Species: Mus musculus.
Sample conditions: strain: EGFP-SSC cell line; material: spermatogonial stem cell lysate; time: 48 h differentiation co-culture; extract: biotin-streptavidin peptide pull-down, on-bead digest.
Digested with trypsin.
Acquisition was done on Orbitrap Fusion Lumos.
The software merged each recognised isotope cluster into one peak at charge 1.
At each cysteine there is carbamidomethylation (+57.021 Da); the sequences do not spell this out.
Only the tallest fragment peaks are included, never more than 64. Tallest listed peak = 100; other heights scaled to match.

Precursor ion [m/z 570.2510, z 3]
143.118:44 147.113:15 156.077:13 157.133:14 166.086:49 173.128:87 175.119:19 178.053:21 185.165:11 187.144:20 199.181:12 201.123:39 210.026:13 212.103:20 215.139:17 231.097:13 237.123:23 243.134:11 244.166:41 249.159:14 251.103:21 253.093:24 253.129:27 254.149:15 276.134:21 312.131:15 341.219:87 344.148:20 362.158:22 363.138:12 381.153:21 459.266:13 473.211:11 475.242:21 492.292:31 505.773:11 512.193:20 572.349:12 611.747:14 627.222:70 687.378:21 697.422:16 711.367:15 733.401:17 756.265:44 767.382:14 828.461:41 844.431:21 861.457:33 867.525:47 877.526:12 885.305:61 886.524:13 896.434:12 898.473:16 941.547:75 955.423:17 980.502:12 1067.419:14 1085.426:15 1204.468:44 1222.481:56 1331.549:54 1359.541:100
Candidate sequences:
  HDQMDEEISHHIAF, firm, 99%
Mass error: +0.0 ppm | Share of listed intensity explained: 40% | Bond coverage: 12 of 13 | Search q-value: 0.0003 | From protein: Midasin (Mdn1, A2ANY6) | Species: Mus musculus | Observed mass: 1707.731 Da
Explained peaks: 166.09 = y1, 237.12 = y2, 711.37 = y6, 253.09 = b2, 381.15 = b3, 512.19 = b4, 627.22 = b5, 756.27 = b6, 885.31 = b7, 1085.43 = b9, 1222.48 = b10, 611.75 = b10++, 1359.54 = b11, 363.14 = b3-H2O, 1067.42 = b9-H2O, 1204.47 = b10-H2O, 1331.55 = a11, 344.15 = int SHH-H2O, 362.16 = int SHH, 475.24 = int ISHH